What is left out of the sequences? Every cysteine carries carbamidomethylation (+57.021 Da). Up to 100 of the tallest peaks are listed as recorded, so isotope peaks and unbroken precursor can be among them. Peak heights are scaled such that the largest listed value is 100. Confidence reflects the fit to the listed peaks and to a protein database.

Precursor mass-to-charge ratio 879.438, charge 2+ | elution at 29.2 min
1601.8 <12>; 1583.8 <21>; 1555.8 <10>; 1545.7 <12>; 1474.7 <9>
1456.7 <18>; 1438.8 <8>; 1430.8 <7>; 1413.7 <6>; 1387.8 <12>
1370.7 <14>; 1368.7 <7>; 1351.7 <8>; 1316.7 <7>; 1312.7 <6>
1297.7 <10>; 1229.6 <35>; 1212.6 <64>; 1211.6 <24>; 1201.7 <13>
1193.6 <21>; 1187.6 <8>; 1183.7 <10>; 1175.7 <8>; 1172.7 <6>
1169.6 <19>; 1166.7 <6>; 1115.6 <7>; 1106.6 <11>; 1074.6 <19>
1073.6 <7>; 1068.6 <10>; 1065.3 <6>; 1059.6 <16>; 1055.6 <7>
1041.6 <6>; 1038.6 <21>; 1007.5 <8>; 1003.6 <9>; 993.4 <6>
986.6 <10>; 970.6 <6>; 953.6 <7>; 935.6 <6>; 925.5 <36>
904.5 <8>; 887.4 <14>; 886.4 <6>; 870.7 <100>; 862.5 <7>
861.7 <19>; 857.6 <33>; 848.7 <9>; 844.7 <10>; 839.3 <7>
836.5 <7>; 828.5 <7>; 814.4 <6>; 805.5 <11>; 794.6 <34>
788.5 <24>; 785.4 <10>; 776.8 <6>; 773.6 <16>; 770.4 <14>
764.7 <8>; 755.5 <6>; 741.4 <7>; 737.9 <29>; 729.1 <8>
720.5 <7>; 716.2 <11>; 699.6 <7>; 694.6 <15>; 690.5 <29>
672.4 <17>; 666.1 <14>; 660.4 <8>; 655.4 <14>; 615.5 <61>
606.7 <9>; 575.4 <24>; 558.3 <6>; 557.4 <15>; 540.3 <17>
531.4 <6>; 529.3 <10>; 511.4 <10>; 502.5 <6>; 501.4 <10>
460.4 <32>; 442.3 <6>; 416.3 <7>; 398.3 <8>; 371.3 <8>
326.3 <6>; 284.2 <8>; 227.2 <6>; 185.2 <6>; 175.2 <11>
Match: GILSGTPEVVDDDRER
P(correct): 99%
Elemental formula: C72H120N22O29; Theoretical neutral mass: 1756.8592 Da; Intensity explained: 57%; Bond coverage: 12 of 15; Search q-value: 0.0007; Residues whose order the peaks leave open: G1-I2, P7-E8, R14-E15
Labelled peaks:
175.2 y(1)
284.2 b(3)
371.3 b(4)
442.3 y(3)-H2O
460.4 y(3)
501.4 a(6)
511.4 b(6)-H2O
529.3 b(6)
557.4 y(4)-H2O
575.4 y(4)
615.5 y(10)²⁺
666.1 y(11)²⁺
672.4 y(5)-H2O
690.5 y(5)
694.6 y(12)²⁺
737.9 y(13)²⁺
755.5 b(8)
788.5 y(6)-NH3
794.6 y(14)²⁺
805.5 y(6)
836.5 b(9)-H2O
870.7 prec-H2O²⁺
886.4 y(7)-H2O
887.4 y(7)-NH3
904.5 y(7)
935.6 b(10)-H2O
953.6 b(10)
986.6 y(8)-NH3
1003.6 y(8)
1068.6 b(11)
1115.6 y(9)-NH3
1166.7 b(12)-NH3
1183.7 b(12)
1211.6 y(10)-H2O
1212.6 y(10)-NH3
1229.6 y(10)
1312.7 y(11)-H2O
1370.7 y(12)-NH3
1387.8 y(12)
1456.7 y(13)-H2O
1474.7 y(13)
1555.8 a(15)
1583.8 b(15)

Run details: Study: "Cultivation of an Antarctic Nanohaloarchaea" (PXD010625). Conditions of this sample: run type: fraction series; organism: Candidatus Nanohaloarchaeum antarcticus with Halorubrum lacusprofundi (enrichment co-culture); material: cells (whole cell protein extract); extract: SDS-PAGE gel slice, in-gel trypsin digest; fraction: gel slice 52-95 kDa. The digest was prepared with trypsin. Measurements were performed with Orbitrap Fusion Lumos as the instrument. Fragment m/z values are accurate only to about 0.5.